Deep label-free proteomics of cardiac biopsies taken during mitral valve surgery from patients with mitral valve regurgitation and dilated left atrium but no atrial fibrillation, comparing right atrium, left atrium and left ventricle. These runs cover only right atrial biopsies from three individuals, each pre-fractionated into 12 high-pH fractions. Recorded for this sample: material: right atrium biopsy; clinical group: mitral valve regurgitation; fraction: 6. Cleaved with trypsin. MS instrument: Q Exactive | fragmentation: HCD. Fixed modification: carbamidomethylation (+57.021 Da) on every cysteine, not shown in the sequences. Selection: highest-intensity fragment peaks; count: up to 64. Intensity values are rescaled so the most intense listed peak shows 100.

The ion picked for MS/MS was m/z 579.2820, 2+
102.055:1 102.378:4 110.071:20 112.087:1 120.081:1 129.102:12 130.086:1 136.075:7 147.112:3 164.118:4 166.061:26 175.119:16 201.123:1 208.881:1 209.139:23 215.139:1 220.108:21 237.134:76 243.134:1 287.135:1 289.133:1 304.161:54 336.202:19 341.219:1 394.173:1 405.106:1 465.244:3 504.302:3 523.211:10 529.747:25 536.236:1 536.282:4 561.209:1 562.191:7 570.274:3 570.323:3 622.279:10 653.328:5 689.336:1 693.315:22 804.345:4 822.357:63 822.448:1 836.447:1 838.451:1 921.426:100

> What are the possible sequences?
VHVEAVGCMR
Chance of being right: 99%
Runners-up: n/a

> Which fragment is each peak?
175.119 (y1 +R); 523.211 (y4 +GCM); 622.279 (y5 +V); 693.315 (y6 +A); 822.357 (y7 +E); 921.426 (y8 +V); 529.747 (y9(2+) +H); 237.134 (b2 +VH); 336.202 (b3 +V); 465.244 (b4 +E); 536.282 (b5 +A); 289.133 (y2-NH3); 804.345 (y7-H2O); 209.139 (a2); 570.274 (prec-H2O(2+)); 102.055 (imm(E)); 110.071 (imm(H)); 112.087 (imm(R-NH3))

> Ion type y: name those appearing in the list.
y1, y4, y5, y6, y7, y8 and y9.